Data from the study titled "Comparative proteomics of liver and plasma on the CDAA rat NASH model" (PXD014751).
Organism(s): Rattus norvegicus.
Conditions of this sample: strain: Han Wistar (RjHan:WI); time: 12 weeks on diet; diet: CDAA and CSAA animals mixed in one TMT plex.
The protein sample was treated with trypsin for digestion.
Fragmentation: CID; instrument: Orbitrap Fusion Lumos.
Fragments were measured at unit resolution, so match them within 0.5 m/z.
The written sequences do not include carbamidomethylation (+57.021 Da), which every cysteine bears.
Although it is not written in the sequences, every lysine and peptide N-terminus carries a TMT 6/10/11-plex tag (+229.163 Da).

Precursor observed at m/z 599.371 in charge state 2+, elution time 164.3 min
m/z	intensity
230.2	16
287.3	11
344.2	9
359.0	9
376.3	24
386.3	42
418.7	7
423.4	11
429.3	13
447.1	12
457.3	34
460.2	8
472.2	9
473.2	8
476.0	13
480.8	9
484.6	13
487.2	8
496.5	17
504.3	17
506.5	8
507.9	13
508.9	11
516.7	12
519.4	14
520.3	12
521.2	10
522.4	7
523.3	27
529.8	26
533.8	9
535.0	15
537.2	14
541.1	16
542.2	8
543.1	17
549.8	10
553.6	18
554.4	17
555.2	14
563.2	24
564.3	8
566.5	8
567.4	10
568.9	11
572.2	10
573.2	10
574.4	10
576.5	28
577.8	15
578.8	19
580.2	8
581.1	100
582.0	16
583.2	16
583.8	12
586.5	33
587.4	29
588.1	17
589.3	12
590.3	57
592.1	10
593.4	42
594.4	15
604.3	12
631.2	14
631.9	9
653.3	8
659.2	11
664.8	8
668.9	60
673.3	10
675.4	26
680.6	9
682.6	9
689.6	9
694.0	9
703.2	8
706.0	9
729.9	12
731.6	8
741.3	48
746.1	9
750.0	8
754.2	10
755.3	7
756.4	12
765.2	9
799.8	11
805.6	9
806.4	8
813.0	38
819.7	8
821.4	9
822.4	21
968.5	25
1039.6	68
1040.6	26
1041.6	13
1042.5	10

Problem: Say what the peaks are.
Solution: 376.3: y1 | 523.3: y2 | 741.3: y4 | 287.3: b1 | 344.2: b2 | 457.3: b3 | 604.3: b4 | 675.4: b5 | 822.4: b6 | 429.3: a3 | 590.3: precursor-H2O++

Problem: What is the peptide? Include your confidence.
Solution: GGIFAFK (very strong, 98%)

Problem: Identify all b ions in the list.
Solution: b1, b2, b3, b4, b5 and b6.

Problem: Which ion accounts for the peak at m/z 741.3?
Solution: m/z 741.3 represents y4, namely the last 4 residues (FAFK), charge 1+.

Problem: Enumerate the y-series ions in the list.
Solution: y1, y2 and y4.